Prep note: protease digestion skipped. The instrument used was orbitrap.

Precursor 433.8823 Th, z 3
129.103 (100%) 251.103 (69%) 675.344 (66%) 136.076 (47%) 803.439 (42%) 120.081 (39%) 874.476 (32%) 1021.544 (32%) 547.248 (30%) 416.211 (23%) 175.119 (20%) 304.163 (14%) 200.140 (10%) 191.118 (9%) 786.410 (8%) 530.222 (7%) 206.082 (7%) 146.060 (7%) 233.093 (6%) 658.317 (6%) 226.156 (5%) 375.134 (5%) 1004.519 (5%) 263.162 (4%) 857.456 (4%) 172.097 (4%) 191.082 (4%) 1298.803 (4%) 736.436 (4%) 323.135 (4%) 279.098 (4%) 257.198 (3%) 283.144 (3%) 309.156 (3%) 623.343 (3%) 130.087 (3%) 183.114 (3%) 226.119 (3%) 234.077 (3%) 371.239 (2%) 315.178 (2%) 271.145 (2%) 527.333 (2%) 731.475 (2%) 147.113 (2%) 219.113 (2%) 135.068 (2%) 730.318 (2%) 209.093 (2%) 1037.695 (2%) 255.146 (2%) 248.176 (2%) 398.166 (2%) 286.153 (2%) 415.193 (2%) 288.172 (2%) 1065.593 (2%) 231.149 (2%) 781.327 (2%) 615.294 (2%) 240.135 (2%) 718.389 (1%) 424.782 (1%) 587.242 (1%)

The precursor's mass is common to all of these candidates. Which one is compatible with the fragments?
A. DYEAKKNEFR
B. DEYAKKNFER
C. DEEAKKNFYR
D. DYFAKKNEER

D, DYFAKKNEER. Ion matches (b and y): 5 for A, 4 for B, 1 for C and 8 for D.

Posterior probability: 0.99
Peak annotations:
120.081,imm F
136.076,imm Y
175.119,y1+
191.118,FA-CO internal
200.140,AK internal
219.113,FA internal
251.103,a2+
257.198,KK internal
279.098,b2+
286.153,y2-H2O+
304.163,y2+
371.239,KKN internal
415.193,y3-H2O+
530.222,y4-NH3+
547.248,y4+
658.317,y5-NH3+
675.344,y5+
786.410,y6-NH3+
803.439,y6+
857.456,y7-NH3+
874.476,y7+
1004.519,y8-NH3+
1021.544,y8+